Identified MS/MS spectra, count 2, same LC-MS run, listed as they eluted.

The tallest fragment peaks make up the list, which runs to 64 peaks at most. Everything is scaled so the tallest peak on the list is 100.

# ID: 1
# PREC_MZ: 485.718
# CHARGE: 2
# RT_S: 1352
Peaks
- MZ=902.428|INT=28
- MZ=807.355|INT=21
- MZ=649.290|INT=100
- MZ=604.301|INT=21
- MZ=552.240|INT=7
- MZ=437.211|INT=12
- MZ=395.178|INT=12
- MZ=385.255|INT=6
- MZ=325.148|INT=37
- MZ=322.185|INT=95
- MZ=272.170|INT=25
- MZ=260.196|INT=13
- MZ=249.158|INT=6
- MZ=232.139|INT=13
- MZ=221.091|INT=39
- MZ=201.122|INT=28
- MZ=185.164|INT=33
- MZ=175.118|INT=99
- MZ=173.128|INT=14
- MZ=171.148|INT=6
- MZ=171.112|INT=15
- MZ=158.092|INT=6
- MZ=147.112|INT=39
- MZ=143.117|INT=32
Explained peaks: [(175.12, "y1 +R"), (322.19, "y2 +F"), (437.21, "y3 +D"), (552.24, "y4 +D"), (649.29, "y5 +P"), (325.15, "y5++"), (807.36, "y7 +GT"), (221.09, "b2 +YG"), (158.09, "y1-NH3"), (395.18, "y7-H2O++")]
Match: YGTPDDFR [high]
Mods: none | Formula: C43H59N11O15

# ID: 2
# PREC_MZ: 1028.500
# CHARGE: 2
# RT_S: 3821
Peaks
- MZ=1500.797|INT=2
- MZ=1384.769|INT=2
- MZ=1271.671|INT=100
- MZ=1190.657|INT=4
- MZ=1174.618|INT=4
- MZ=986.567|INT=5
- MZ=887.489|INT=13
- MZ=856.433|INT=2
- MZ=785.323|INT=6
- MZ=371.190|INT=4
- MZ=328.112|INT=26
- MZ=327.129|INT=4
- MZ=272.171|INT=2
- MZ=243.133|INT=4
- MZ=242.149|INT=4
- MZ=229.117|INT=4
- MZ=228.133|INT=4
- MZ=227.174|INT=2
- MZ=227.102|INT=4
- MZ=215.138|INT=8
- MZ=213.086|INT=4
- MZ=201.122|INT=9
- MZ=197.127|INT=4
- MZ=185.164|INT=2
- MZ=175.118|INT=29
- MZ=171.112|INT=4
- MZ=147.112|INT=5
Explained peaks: [(175.12, "y1 +R"), (887.49, "y9"), (1174.62, "y12 +GMV"), (1271.67, "y13 +P"), (856.43, "y17++"), (785.32, "b7"), (213.09, "b2-H2O"), (327.13, "b3-H2O"), (328.11, "b3-NH3"), (171.11, "internal VA"), (197.13, "internal LT-H2O"), (201.12, "internal DL-CO"), (215.14, "internal LT"), (229.12, "internal DL"), (242.15, "internal VAA"), (371.19, "internal VAAE")]
Match: ETNPDDLPGMVAAEGVLTAR [fairly high]
Mods: none | Formula: C86H142N24O32S

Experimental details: Proteins were cut into peptides with trypsin. Data were collected on Q Exactive HF.